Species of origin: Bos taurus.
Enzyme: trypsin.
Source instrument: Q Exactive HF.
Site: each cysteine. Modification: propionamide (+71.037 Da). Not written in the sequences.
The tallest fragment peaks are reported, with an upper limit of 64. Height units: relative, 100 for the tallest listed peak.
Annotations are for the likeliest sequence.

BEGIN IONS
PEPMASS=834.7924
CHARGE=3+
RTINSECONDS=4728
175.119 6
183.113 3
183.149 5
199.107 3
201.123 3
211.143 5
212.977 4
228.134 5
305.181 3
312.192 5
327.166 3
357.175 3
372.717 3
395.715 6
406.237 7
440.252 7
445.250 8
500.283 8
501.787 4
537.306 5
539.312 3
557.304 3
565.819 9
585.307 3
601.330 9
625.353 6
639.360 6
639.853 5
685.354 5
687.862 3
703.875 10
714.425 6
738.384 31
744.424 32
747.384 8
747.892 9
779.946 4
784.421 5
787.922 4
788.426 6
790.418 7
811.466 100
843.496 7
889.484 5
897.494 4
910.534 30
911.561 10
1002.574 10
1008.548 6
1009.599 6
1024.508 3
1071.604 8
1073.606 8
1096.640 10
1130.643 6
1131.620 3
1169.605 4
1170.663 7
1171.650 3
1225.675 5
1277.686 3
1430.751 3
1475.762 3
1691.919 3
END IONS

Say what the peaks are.
175.119: y1; 500.283: y4; 601.330: y5; 714.425: y6; 811.466: y7; 406.237: y7^2; 910.534: y8; 1009.599: y9; 1096.640: y10; 1225.675: y11; 199.107: b2; 312.192: b3; 440.252: b4; 539.312: b5; 790.418: b8; 395.715: b8^2; 889.484: b9; 445.250: b9^2; 1002.574: b10; 501.787: b10^2; 1073.606: b11; 537.306: b11^2; 1130.643: b12; 565.819: b12^2; 1277.686: b13; 639.360: b13^2; 703.875: b14^2; 747.384: b15^2; 1691.919: b17; 557.304: b12-NH3^2; 1475.762: b15-H2O; 738.384: b15-H2O^2; 787.922: b16-H2O^2; 788.426: b16-NH3^2; 183.149: internal PI-CO; 211.143: internal PI; 747.892: b15^2 isotope

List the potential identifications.
TPIQVGGHVLAGFESVVPLTPVER, probability 99%
Looks chimeric with: VQETGGIVISNAYVDLVPASAISAK (3+), giving 228.134: b2; 305.181: y3; 357.175: b3; 685.354: b7; 744.424: y8; 784.421: b8; 843.496: y9; 1071.604: y11